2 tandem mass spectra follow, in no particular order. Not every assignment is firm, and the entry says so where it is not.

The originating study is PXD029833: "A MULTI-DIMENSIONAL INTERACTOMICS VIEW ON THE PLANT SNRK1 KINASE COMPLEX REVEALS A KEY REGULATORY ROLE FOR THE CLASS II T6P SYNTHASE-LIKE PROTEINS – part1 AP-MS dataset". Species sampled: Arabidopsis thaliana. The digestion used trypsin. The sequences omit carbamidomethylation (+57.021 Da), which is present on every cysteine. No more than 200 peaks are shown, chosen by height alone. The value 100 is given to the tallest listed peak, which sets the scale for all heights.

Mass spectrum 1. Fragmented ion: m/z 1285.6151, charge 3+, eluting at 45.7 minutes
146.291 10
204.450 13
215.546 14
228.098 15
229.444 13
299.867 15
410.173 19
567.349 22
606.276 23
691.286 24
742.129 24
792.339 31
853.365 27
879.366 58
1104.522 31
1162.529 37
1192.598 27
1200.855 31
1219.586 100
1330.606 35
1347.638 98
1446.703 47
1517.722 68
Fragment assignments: 1219.586 -> y13, 1347.638 -> y14, 1517.722 -> y16, 879.366 -> y9, 1446.703 -> y15, 1330.606 -> y14-NH3, 792.339 -> y8, 1104.522 -> b20(2+), 853.365 -> b7, 606.276 -> y6, 410.173 -> b3
Putative peptide: DFFEGKEPNKGVNPDEAVAYGAAVQGGILSGEGGDETK isolated at M+2
Confidence: 90%
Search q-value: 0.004; Precursor neutral mass: 3853.823 Da (M+2 peak); Residues whose order the peaks leave open: D1-F3, E4-E7, P8-Y20, G21-A22, G26-L29, G31-E32, G33-K38

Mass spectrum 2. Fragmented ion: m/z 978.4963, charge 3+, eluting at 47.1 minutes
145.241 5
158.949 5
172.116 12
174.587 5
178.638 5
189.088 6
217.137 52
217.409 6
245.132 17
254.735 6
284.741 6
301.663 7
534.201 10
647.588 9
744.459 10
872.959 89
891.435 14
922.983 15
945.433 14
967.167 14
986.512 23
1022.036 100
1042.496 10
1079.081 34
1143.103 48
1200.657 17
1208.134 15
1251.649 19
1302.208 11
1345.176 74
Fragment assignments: 1022.036 -> y20(2+), 872.959 -> y17(2+), 1345.176 -> y26(2+), 217.137 -> a2, 1143.103 -> y22(2+), 986.512 -> y19(2+), 245.132 -> b2, 1200.657 -> y11, 189.088 -> internal ST
Putative peptide: MISTSEEIAQVGTISAN[Deamidated]GDREIGELIAK
Confidence: 55%
Other possibilities: something unlisted (45%)
Precursor neutral mass: 2932.467 Da